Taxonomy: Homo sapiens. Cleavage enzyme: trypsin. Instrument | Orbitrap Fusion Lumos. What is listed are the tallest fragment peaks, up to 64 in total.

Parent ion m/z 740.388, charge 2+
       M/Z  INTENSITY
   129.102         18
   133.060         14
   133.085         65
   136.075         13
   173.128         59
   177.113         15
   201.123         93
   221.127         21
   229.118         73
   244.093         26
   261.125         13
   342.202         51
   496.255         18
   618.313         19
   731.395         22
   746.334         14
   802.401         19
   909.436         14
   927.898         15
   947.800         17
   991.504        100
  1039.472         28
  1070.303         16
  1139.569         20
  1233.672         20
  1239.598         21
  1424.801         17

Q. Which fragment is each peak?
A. 618.313 y5 | 731.395 y6 +I | 496.255 y8++ +PY | 229.118 b2 +DI | 342.202 b3 +L | 991.504 b8 | 129.102 y1-H2O | 1233.672 y10-H2O | 201.123 a2 | 244.093 internal-EN | 261.125 internal-PY | 746.334 internal-PYIEEN | 136.075 imm. Y

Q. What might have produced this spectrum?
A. DILFPYIEENVK
Probability correct: 0.99

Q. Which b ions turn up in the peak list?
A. b2, b3 and b8.

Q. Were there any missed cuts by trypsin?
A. No missed cleavages.